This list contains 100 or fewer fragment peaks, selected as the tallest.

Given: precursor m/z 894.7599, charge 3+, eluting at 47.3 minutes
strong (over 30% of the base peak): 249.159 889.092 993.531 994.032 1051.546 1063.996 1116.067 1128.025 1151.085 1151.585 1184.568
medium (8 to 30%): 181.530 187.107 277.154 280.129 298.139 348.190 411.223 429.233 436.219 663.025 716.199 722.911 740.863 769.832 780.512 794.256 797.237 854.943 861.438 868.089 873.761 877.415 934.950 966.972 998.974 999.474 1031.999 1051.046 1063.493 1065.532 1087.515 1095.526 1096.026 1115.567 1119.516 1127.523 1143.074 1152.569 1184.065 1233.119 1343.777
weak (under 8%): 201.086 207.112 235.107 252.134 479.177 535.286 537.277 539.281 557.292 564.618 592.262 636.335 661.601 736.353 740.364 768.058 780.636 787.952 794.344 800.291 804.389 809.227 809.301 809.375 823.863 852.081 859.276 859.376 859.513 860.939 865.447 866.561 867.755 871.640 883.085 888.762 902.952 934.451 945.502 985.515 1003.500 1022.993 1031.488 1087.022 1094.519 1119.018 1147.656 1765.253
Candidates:
1. EK(cm)LQEEM(ox)LQREEAENTLQSFR (confidence 0.40)
Neutral mass: 2681.258 Da
Fragment ions: y4 537.277 | y7 865.447 | y9 1065.532 | y12 2+ 740.364 | y13 2+ 804.389 | y14 2+ 860.939 | y15 2+ 934.451 | y16 2+ 998.974 | y17 2+ 1063.493 | y18 2+ 1127.523 | y19 2+ 1184.065 | b3 429.233 | b4 557.292 | b12 2+ 809.375 | y16-CH4SO 2+ 966.972 | y17-CH4SO 2+ 1031.488 | y18-CH4SO 2+ 1095.526 | y18-NH3 2+ 1119.018 | b2-H2O 298.139 | b3-H2O 411.223 | b4-H2O 539.281 | precursor-H2O 3+ 888.762 | precursor-NH3 3+ 889.092 | y14 2+ 13C 861.438 | y15 2+ 13C 934.950 | y16 2+ 13C 999.474 | y18-CH4SO 2+ 13C 1096.026 | y18-NH3 2+ 13C 1119.516

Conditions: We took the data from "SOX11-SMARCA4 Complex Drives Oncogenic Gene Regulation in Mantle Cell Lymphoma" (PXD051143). The sample was obtained from Homo sapiens. Recorded for this sample: strain: JVM2; material: nuclear protein extract; genotype: BioID2 only (control); treatment: doxycycline 0.1 ug/mL and biotin 50 uM; time: 24 h; extract: streptavidin pull-down of biotinylated proteins. Enzyme used for proteolysis: trypsin. Instrument = Orbitrap Fusion Lumos; fragmentation = HCD.